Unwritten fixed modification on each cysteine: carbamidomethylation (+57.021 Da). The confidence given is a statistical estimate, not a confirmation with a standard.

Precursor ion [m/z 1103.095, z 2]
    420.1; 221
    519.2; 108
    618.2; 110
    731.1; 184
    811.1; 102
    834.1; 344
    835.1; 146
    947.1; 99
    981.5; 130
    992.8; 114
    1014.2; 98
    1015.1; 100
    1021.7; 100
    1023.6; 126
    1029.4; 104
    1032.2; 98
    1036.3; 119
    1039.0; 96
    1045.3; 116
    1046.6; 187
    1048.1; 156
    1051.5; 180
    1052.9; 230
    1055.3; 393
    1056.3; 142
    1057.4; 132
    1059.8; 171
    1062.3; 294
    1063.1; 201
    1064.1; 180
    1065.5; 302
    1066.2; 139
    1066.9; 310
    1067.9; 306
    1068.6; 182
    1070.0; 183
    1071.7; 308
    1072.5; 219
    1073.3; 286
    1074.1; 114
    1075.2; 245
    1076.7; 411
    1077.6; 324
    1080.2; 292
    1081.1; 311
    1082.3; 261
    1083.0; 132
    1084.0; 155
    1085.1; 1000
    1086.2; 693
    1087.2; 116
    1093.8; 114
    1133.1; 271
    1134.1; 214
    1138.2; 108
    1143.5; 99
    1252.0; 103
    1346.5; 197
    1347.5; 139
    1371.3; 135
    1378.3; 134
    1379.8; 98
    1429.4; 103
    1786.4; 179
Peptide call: LYDLLLQNVADLSDLISSGR (about even); LYDLLLQNVADLSDLVTSGR (less likely)
Different peptides fit this precursor.
Precursor neutral mass: 2204.175 Da
Fragment matches, taking the likeliest candidate: 519.2 y5 | 834.1 y8 | 947.1 y9 | 1062.3 y10 | 1133.1 y11 | 1346.5 y13 | 1046.6 y19++ | 618.2 b5 | 731.1 b6 | 1072.5 b9 | 1143.5 b10 | 1045.3 y10-NH3 | 1055.3 b9-NH3 | 1093.8 p-H2O++ | 835.1 y8 iso1 | 1056.3 b9-NH3 iso1 | 1063.1 y10 iso1 | 1134.1 y11 iso1 | 1347.5 y13 iso1

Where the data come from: Enzymatic digestion was performed using trypsin. Fragmented by CID. MS2 resolution: low (0.5 m/z tolerance).